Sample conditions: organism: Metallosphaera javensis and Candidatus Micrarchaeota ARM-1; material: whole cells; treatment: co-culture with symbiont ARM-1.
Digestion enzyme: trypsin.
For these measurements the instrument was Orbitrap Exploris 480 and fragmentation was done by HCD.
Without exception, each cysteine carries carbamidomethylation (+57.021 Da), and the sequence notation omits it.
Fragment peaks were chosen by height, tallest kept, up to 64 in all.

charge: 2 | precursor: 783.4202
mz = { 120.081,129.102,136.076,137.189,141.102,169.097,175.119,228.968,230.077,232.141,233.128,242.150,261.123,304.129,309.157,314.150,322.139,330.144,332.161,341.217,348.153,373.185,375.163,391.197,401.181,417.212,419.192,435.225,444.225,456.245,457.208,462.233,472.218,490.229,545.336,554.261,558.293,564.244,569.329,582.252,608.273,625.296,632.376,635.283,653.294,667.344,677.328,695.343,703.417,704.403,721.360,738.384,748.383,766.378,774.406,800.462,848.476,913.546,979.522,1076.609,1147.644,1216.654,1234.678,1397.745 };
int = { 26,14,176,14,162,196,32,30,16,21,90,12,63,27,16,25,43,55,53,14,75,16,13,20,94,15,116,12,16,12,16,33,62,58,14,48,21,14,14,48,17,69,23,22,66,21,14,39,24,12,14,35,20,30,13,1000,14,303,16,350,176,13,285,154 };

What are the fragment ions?
mz,ion
136.08,Imm-Y
141.10,a2
169.10,b2
175.12,y1
232.14,y2
233.13,int(PY-28)
261.12,int(PY)
304.13,int(YSA-18)
314.15,b3-18
322.14,int(YSA)
330.14,int(PYS-18)
332.16,b3
348.15,int(PYS)
391.20,a4
401.18,b4-18
419.19,b4
435.23,int(SAYL)
456.25,int(PASSL)
462.23,a5
472.22,b5-18
490.23,b5
545.34,y5
569.33,int(PASSLL)
582.25,int(PYSAY)
625.30,a6
632.38,y6
635.28,b6-18
653.29,b6
695.34,int(PYSAYL)
703.42,y7
738.38,a7
766.38,b7
800.46,y8
913.55,y9
1076.61,y10
1147.64,y11
1234.68,y12
1397.75,y13

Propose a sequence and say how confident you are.
1. APYSAYLPASSLLGR (confidence 0.99)

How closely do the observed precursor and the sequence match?
The theoretical m/z is 783.4197, which gives an error of +0.6 ppm.

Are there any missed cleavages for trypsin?
Count: 0.

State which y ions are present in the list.
y1, y2, y5, y6, y7, y8, y9, y10, y11, y12 and y13.

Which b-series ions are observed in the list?
b2, b3, b4, b5, b6 and b7.